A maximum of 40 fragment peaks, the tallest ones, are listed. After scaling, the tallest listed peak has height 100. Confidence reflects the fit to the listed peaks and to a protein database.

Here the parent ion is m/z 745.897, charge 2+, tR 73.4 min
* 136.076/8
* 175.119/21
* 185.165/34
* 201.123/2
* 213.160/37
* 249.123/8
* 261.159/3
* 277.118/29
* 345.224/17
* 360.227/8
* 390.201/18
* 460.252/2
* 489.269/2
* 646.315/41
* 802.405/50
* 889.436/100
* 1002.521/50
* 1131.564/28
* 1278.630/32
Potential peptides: {"VLFELSGVGEDVAR": "99%"}
Elemental formula: C66H107N17O22
Calculated mass: 1489.7777 Da
Bonds covered: 9 of 13
Residues whose order the peaks leave open: V1-L2, G7-V8, G9-E10, V12-A13
Assigned peaks:
175.119  y1+
185.165  a2+
201.123  internal LS
213.160  b2+
249.123  internal FE-CO
261.159  internal LF
277.118  internal FE
345.224  y3+
360.227  b3+
390.201  internal LFE
460.252  y4+
489.269  b4+
646.315  y6+
802.405  y8+
889.436  y9+
1002.521  y10+
1131.564  y11+
1278.630  y12+

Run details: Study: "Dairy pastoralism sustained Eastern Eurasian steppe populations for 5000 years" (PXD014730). The sample: organism: Homo sapiens (ancient); material: dental calculus; extract: demineralized, SP3 protein extraction. Protease for the digest: trypsin. Measurements were performed with Q Exactive as the instrument.